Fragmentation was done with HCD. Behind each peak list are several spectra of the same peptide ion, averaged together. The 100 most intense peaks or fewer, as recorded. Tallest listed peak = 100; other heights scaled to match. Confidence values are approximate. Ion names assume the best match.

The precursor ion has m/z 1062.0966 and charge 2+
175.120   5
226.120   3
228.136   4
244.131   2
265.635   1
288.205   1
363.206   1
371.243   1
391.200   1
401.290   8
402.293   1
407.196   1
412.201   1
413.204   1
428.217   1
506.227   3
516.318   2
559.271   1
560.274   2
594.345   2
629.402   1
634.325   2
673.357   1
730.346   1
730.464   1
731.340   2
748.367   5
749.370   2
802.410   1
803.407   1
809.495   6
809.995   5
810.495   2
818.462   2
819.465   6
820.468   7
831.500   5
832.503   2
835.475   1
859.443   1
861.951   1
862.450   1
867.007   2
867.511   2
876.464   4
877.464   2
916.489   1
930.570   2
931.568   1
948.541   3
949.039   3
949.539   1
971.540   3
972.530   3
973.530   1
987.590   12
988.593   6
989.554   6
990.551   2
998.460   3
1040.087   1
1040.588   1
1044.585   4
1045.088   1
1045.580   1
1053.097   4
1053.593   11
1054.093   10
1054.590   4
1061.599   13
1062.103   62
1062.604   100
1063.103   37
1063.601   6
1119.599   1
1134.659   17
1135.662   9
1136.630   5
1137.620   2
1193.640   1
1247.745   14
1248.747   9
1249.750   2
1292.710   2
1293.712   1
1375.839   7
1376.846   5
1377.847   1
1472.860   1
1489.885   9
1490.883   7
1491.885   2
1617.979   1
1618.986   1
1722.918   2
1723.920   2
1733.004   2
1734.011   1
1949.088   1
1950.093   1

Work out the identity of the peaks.
y1 +R 175.120
y2 +I 288.205
y3 +I 401.290
y4 +D 516.318
y5 +L 629.402
y7 +TT 831.500
y8 +V 930.570
y9 +G 987.590
y10 +F 1134.659
y11 +L 1247.745
y12 +K 1375.839
y13 +N 1489.885
y14 +K 1617.979
y14++ 809.495
y15 +D 1733.004
y15++ 867.007
y16++ +Y 948.541
b3 +AGV 228.136
b4 +Y 391.200
b5 +D 506.227
b6 +K 634.325
b7 +N 748.367
b8 +K 876.464
b9 +L 989.554
b11 +FG 1193.640
b12 +V 1292.710
b16 1722.918
b18 +II 1949.088
y13-NH3 1472.860
b7-NH3 731.340
b8-NH3 859.443
b9-H2O 971.540
b9-NH3 972.530
b10-NH3 1119.599
a4 363.206
precursor-H2O++ 1053.097
precursor-NH3++ 1053.593
precursor++ 1062.103
int(DK) 244.131
int(KNK) 371.243
int(YDK) 407.196
y3 13C 402.293
b7 13C 749.370
y14++ 13C 809.995
y14++ 13C2 810.495
y7 13C 832.503
y15++ 13C 867.511
b8 13C 877.464
y8 13C 931.568
y16++ 13C 949.039
y16++ 13C2 949.539
b9-NH3 13C 973.530
y9 13C 988.593
b9 13C 990.551
precursor-NH3++ 13C 1054.093
precursor-NH3++ 13C2 1054.590
precursor++ 13C 1062.604
precursor++ 13C2 1063.103
precursor++ 13C3 1063.601
y10 13C 1135.662
y11 13C 1248.747
y11 13C2 1249.750
b12 13C 1293.712
y12 13C 1376.846
y12 13C2 1377.847
y13 13C 1490.883
y13 13C2 1491.885
y14 13C 1618.986
b16 13C 1723.920
y15 13C 1734.011
b18 13C 1950.093

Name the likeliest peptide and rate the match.
AGVYDKNKLFGVTTLDIIR, secure

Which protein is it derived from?
Malate dehydrogenase (mdh, P61889), residues 135 to 153.

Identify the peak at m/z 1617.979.
You are looking at y14 at m/z 1617.979, which corresponds to the last 14 residues (KNKLFGVTTLDIIR), charge 1+.